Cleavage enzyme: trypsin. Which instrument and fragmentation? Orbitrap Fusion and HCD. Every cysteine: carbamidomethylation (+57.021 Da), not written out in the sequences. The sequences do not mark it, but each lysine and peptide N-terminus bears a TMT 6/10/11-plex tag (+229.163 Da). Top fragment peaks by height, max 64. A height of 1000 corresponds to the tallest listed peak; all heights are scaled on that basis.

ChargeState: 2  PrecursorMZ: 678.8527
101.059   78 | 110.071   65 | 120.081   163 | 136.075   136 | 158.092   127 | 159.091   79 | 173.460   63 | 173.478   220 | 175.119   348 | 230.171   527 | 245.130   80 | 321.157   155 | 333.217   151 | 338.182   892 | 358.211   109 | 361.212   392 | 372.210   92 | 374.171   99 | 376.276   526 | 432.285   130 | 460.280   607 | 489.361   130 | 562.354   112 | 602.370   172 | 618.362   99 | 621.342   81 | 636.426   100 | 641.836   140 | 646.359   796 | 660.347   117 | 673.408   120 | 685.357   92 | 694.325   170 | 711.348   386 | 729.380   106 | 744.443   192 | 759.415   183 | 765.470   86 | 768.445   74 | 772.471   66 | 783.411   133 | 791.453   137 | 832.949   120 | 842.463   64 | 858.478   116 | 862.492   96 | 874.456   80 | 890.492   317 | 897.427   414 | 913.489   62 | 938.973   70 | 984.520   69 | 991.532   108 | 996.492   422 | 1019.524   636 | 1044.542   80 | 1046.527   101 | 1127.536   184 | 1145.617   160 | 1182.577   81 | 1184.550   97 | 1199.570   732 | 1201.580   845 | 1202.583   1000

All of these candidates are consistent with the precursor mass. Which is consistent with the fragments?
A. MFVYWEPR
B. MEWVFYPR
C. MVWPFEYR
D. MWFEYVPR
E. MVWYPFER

C

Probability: 0.99
Peak assignments:
mz,ion
175.119,y(1)
338.182,y(2)
711.348,y(5)
897.427,y(6)
996.492,y(7)
361.212,b(1)
460.280,b(2)
646.359,b(3)
1019.524,b(6)
1182.577,b(7)
158.092,y(1)-17
321.157,y(2)-17
694.325,y(5)-17
333.217,a(1)
432.285,a(2)
618.362,a(3)
991.532,a(6)
245.130,int. PF
374.171,int. PFE
120.081,F immonium
136.075,Y immonium
159.091,W immonium
230.171,cleaved tag